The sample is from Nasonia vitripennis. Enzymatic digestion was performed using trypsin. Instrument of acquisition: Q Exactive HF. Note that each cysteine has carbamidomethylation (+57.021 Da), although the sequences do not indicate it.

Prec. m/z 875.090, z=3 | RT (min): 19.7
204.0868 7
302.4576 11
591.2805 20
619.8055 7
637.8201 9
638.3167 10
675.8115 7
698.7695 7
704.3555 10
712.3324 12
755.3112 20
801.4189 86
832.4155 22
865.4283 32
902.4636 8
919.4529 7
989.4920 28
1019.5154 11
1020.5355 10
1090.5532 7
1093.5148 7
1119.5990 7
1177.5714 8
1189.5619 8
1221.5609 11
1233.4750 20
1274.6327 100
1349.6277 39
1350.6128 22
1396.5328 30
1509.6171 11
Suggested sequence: KAASSTSAQSSSQQPSTSTPIGGNTSR
Confidence in the match: 0.90
Modifications: none | Molecular formula: C103H175N35O45 | Monoisotopic mass: 2622.2481 Da | Cleavages seen: 12 of 26 | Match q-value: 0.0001 | Source protein: Lamin Dm0 (100122279, A0A7M7GAW3) | Protein positions: 8-34 | Organism: Nasonia vitripennis | Stretches of unproven order: K1-A8, P20-I21, G22-R27
Annotation:
204.0868 7 none
302.4576 11 none
591.2805 20 y6
619.8055 7 none
637.8201 9 y13²⁺
638.3167 10 y13²⁺ isotope
675.8115 7 none
698.7695 7 none
704.3555 10 b8
712.3324 12 none
755.3112 20 none
801.4189 86 y8
832.4155 22 b9
865.4283 32 none
902.4636 8 y9
919.4529 7 b10
989.4920 28 y10
1019.5154 11 none
1020.5355 10 none
1090.5532 7 y11
1093.5148 7 b12
1119.5990 7 none
1177.5714 8 y12
1189.5619 8 none
1221.5609 11 b13
1233.4750 20 none
1274.6327 100 y13
1349.6277 39 b14
1350.6128 22 none
1396.5328 30 none
1509.6171 11 none
Likely interfering peptide: IKIYSNCCPHSTDR (2+), giving y6 712.3324, y10 1233.4750, y11 1396.5328, y12 1509.6171